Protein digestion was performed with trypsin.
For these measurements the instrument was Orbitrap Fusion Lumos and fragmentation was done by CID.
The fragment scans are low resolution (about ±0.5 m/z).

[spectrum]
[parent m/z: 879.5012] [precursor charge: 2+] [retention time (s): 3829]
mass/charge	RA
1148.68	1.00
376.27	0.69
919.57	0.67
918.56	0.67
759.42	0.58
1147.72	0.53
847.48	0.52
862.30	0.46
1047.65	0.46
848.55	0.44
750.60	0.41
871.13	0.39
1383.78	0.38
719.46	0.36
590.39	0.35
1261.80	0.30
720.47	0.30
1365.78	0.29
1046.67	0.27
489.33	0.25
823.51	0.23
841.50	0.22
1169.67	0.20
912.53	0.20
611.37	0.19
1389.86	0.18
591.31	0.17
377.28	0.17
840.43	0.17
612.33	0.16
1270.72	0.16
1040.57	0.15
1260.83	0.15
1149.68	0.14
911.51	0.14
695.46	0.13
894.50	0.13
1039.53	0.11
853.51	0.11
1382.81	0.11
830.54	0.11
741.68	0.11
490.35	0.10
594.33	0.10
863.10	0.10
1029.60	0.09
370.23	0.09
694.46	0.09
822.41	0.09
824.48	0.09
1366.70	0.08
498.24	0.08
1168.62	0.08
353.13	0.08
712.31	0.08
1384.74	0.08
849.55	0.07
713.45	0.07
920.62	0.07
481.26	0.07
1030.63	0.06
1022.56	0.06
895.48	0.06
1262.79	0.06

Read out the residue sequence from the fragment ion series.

In neutral form, the 2+ precursor at m/z 879.5012 has a mass of 1756.988 Da.

y series from the C-terminal end, starting value H2O + H+ (19.018):
y1 376.27: +357.25 = K(+229.16)
y2 489.33: +113.06 = L/I
y3 590.39: +101.06 = T
y4 719.46: +129.07 = E
y5 847.48: +128.02 = Q
y6 918.56: +71.08 = A
y7 1046.67: +128.11 = Q
y8 1147.72: +101.05 = T
y9 1260.83: +113.11 = L/I
What remains between the final y ion and the whole peptide (MH+)? 497.17 = a gap, left open

b series, N-terminal residue first, counted from a proton (1.007):
b ion 370.23: +369.22 = a gap, left open
b ion 498.24: +128.01 = Q
b ion 611.37: +113.13 = L/I
b ion 712.31: +100.94 = T
b ion 840.43: +128.12 = Q
b ion 911.51: +71.08 = A
b ion 1039.53: +128.02 = Q
b ion 1168.62: +129.09 = E
b ion 1382.81: +214.19 = a mass that would fit D + V, or L/I + T
Taking water and the last b ion from MH+ leaves 357.17 = K(+229.16)

Together the steps give [369.22]QLTQAQETLK[TMT6plex], with each open stretch written as its mass. Mass does not tell L from I, so L stands for either.

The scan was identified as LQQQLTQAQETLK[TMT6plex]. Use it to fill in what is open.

LQQ weighs 369.201, for the gap of 369.22.
Calculated mass 1756.989 Da; observed 1756.988 Da.

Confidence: 0.99
Interpreted peaks: 353.13 b3-NH3 | 370.23 b3 | 376.27 y1 | 377.28 y1 13C | 481.26 b4-NH3 | 489.33 y2 | 490.35 y2 13C | 498.24 b4 | 590.39 y3 | 591.31 y3 13C | 594.33 b5-NH3 | 611.37 b5 | 694.46 b6-H2O | 712.31 b6 | 719.46 y4 | 759.42 y11++ | 822.41 b7-H2O | 830.54 y5-NH3 | 840.43 b7 | 847.48 y5 | 894.50 b8-NH3 | 895.48 b8-NH3 13C | 911.51 b8 | 918.56 y6 | 1022.56 b9-NH3 | 1029.60 y7-NH3 | 1030.63 y7-NH3 13C | 1039.53 b9 | 1046.67 y7 | 1147.72 y8 | 1168.62 b10 | 1260.83 y9 | 1365.78 b12-NH3 | 1366.70 b12-NH3 13C | 1382.81 b12